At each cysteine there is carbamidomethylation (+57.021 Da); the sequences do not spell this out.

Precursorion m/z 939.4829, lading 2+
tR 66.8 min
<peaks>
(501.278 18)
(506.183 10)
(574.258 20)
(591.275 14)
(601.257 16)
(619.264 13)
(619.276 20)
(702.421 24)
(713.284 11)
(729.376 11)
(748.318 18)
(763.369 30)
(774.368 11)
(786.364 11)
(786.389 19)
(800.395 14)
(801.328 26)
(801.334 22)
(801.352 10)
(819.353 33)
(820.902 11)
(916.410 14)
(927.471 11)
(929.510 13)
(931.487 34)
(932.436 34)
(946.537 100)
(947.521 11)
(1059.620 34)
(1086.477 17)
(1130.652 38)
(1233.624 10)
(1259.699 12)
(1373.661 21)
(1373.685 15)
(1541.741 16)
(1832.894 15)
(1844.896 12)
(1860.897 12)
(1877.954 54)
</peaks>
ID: EDFNLEALPFSLLQNK
Estimated confidence: 90%
PTMs: none; Formula: C86H132N20O27; Error: -3.1 ppm; Matched intensity: 53%; Backbone bonds with an ion: 6 of 15; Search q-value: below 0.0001; Precursor neutral mass: 1876.951 Da; Residues the ladder does not order: E1-N4, P9-F10, S11-K16
Fragment matches: b4+ (506.183), a5+ (591.275), b5-H2O+ (601.257), b5+ (619.276), y6+ (702.421), b6+ (748.318), b7-H2O+ (801.334), b7+ (819.353), y8-NH3+ (929.510), b8+ (932.436), y8+ (946.537), y9+ (1059.620), y10+ (1130.652), y11+ (1259.699), precursor+ (1877.954)

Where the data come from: Taxonomy: Chryseobacterium nematophagum. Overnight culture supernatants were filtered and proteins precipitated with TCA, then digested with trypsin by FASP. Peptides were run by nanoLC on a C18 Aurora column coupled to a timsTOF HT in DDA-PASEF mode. Recorded for this sample: material: culture supernatant (secreted proteins); genotype: wild type; time: overnight culture; extract: TCA precipitation. Protease: trypsin. Measured on timsTOF HT.